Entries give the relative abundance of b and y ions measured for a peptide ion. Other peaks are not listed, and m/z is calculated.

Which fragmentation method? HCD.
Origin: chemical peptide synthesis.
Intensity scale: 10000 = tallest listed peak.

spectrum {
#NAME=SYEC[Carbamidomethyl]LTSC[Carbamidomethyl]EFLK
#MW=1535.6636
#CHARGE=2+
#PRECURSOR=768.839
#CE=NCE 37
# m/z	Abund	ion
147.113	5186	y1
251.103	10000	b2
260.197	2593	y2
380.145	3333	b3
407.265	4443	y3
536.308	1482	y4
540.176	1111	b4
696.339	2222	y5
783.371	6665	y6
884.418	7036	y7
997.502	3333	y8
1157.533	1852	y9
1286.576	1482	y10
}

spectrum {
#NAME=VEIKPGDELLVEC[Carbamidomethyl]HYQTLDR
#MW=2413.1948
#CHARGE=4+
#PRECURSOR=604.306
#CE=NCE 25
# m/z	Abund	ion
175.119	500	y1
229.118	3000	b2
342.202	300	b3
403.230	100	y3
434.724	800	b8^2
440.872	600	y10^3
466.733	400	y7^2
478.566	1100	y11^3
491.266	1300	b9^2
504.278	400	y4
516.261	100	y12^3
546.748	1600	y8^2
547.808	600	b10^2
567.350	1200	b5
597.342	200	b11^2
611.269	3501	y9^2
632.336	400	y5
648.976	1200	y16^3
660.804	10000	y10^2
691.674	1400	y17^3
717.346	6499	y11^2
729.369	4900	y18^3
739.398	300	b7
772.383	3000	y19^3
773.888	700	y12^2
795.400	600	y6
838.409	300	y13^2
868.441	3000	b8
924.433	100	y15^2
932.458	200	y7
972.960	4700	y16^2
981.525	2900	b9
1092.489	100	y8
1094.609	600	b10
1221.532	100	y9
}

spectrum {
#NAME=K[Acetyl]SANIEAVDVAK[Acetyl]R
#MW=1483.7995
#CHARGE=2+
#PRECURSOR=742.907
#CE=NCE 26
# m/z	Abund	ion
258.145	2000	b2
329.182	700	b3
416.262	2400	y3
443.225	1899	b4
515.330	800	y4
556.309	3301	b5
630.357	4299	y5
685.352	700	b6
729.425	3000	y6
800.462	5200	y7
855.457	700	b8
929.505	10000	y8
1042.589	2900	y9
1156.632	3000	y10
1227.669	2400	y11
1314.701	700	y12
}

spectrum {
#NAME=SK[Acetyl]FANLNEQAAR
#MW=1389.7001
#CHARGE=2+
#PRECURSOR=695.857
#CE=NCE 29
# m/z	Abund	ion
175.119	1300	y1
246.156	700	y2
258.145	7402	b2
317.193	600	y3
405.213	2900	b3
445.252	1000	y4
458.236	200	y8^2
476.250	500	b4
567.289	200	y10^2
574.294	1200	y5
590.293	200	b5
652.341	200	y11^2
688.337	3701	y6
703.377	600	b6
801.421	2600	y7
915.464	4600	y8
946.463	200	b8
986.501	5698	y9
1133.570	10000	y10
}